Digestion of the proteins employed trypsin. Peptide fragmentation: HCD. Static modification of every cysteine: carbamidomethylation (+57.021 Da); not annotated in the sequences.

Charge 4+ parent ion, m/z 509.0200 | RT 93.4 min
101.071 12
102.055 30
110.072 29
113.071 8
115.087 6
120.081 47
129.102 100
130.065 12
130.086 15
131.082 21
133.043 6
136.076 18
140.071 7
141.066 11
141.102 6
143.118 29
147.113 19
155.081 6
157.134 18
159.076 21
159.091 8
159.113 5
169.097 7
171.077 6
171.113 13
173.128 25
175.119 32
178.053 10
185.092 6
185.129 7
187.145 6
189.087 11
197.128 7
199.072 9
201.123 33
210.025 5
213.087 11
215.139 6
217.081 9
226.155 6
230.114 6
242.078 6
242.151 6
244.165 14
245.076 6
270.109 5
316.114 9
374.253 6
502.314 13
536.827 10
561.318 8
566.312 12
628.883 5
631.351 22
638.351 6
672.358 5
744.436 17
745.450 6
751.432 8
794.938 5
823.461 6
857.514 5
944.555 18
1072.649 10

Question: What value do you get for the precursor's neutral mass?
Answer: 2032.051 Da. Working: subtract the proton mass 1.00728 from the m/z, then multiply by 4.

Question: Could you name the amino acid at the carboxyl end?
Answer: Arginine, i.e. R.

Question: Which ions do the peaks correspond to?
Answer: 101.071: imm(Q), 102.055: imm(E), 131.082: a2, 141.066: b2-H2O, 159.076: b2, 175.119: y1, 270.109: b3-H2O, 316.114: internal DEA, 374.253: y3, 502.314: y4, 536.827: y9++, 628.883: y11++, 631.351: y5, 744.436: y6, 857.514: y7, 944.555: y8, 1072.649: y9

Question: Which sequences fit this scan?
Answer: ASETGSDEAIKSILEQAKR
Confidence: confident
Close rivals: none in contention

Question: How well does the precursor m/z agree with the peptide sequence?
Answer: Calculated m/z: 509.0182; error: +3.6 ppm.